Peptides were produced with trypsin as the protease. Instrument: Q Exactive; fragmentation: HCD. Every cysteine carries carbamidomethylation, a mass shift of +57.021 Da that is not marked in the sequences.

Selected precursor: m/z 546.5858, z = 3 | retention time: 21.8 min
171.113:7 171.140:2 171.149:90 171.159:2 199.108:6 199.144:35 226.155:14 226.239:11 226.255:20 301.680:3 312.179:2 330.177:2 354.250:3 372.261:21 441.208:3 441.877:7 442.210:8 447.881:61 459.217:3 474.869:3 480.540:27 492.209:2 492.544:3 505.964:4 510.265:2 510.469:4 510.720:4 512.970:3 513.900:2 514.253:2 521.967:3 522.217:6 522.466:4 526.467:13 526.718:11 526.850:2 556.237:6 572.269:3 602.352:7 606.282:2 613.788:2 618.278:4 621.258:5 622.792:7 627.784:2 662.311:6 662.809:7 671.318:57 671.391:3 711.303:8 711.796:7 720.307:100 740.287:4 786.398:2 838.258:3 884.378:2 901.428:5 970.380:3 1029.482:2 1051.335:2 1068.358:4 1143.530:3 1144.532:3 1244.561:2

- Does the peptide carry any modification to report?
  Yes. To be listed: phosphorylation on S8.

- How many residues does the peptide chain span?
  A total of 14 residues.

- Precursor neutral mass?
  1636.736 Da, found by subtracting 1.00728 from the m/z and multiplying the difference by 3.

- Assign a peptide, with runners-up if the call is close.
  {"VVPTNQDS(ph)DTEPKK": "99%"}

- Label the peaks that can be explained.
  y(3) +PKK 372.261, y(5) +TE 602.352, y(5)(2+) 301.680, y(7) +S(ph)D 884.378, y(10)(2+) +NQD 621.258, y(12)(2+) +PT 720.307, y(12)(3+) 480.540, b(2) +VV 199.144, y(3)-H2O 354.250, y(7)-H3PO4 786.398, y(8)-H3PO4 901.428, y(9)-H3PO4 1029.482, y(10)-H3PO4 1143.530, y(10)-H3PO4(2+) 572.269, y(11)-H3PO4(2+) 622.792, y(12)-H3PO4(2+) 671.318, y(12)-H2O(2+) 711.303, y(12)-NH3(2+) 711.796, a(2) 171.149, internal PT-CO 171.113, internal PT 199.108, internal PK 226.155, internal PTNQ 441.208, internal PTNQD 556.237, y(10)-H3PO4 iso1 1144.532